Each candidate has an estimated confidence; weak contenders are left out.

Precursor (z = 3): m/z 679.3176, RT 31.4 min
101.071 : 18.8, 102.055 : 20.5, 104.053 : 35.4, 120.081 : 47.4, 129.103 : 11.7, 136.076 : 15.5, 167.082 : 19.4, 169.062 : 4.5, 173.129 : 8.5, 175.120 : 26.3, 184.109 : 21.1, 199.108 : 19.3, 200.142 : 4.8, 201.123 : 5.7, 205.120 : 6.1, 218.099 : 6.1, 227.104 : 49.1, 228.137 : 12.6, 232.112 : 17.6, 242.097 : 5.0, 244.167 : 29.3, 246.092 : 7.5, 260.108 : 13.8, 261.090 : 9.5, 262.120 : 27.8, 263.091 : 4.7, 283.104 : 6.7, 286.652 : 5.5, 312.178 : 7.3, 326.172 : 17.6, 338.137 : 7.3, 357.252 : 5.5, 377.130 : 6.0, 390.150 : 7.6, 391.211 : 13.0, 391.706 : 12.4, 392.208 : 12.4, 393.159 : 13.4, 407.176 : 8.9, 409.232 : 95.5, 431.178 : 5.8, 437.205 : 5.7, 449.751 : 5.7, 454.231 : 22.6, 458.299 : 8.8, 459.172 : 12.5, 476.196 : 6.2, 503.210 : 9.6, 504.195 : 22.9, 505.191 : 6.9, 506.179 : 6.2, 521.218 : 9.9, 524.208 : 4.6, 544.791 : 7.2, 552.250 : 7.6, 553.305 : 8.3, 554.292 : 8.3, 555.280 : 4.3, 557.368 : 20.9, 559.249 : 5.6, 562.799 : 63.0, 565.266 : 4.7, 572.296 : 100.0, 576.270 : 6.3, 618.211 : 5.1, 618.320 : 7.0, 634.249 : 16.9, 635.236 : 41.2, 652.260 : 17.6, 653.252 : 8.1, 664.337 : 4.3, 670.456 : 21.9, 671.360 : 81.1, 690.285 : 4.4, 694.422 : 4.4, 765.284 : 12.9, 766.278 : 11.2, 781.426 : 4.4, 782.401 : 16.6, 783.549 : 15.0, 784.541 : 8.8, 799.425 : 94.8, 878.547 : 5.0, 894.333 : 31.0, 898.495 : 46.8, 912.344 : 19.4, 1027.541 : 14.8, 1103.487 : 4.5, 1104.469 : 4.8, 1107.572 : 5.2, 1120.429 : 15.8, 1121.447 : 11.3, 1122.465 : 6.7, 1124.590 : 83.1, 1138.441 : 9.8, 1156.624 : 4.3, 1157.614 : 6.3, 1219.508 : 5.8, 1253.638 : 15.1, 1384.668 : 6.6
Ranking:
- QMFNMMEPEVQVYPHR (prob. 99%)
PTMs: none | Elemental formula: C89H134N24O25S3 | Mass error: +9.6 ppm | Intensity explained: 78% | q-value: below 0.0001 | Species: Nitratidesulfovibrio vulgaris | Measured neutral mass: 2034.931 Da
Fragment matches:
y4	572.296
y3	409.232
y6	799.425
y9	1124.590
y5	671.360
y9++	562.799
int(EP)	227.104
immonium F	120.081
y7	898.495
b5-NH3	635.236
immonium M	104.053
b7-H2O	894.333
int(FN)	262.120
y1	175.120
b4-NH3	504.195
int(PEVQ)	454.231
immonium E	102.055
b7	912.344
int(EP-CO)	199.108
a1	101.071
a2	232.112
b5	652.260
int(PEV)	326.172
b5-H2O	634.249
y6-NH3	782.401
b9-H2O	1120.429
immonium Y	136.076
y10	1253.638
y8	1027.541
b2	260.108
int(MFN)	393.159
b6-H2O	765.284
int(VQ)	228.137
y3-NH3	392.208
y6-NH3++	391.706
b6-NH3	766.278
b4	521.218
b9	1138.441
b4-H2O	503.210
int(ME)	261.090
b3	407.176
b3-NH3	390.150
int(NM)	246.092
y2	312.178
y10-H2O++	618.320
y11	1384.668
int(NMME)	506.179
int(NM-CO)	218.099
y3++	205.120
int(NMM)	377.130
b10-H2O	1219.508
y7++	449.751
y4++	286.652
y9-NH3	1107.572
b2-H2O	242.097
int(VQ-CO)	200.142
int(MM)	263.091
Looks chimeric with: EGNSSAKFENGMLIVTLPK (3+), giving y2 244.167, y3 357.252, y4 458.299, y5 557.368, y6 670.456

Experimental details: Species in the dataset: Nitratidesulfovibrio vulgaris str. Hildenborough and Methanococcus maripaludis S2. Stationary-phase cells pelleted, washed, sonicated in Tris; 100 µg protein reduced, alkylated and trypsin-digested by protein aggregation capture; peptides analysed by EASY nanoLC1000 with Orbitrap Exploris 480 MS/MS, label-free. Sample conditions: material: whole cells; medium: CCMA medium, anaerobic, 37 °C; time: stationary phase. Protein cleavage by trypsin. MS/MS on Orbitrap Exploris 480, fragmentation by HCD.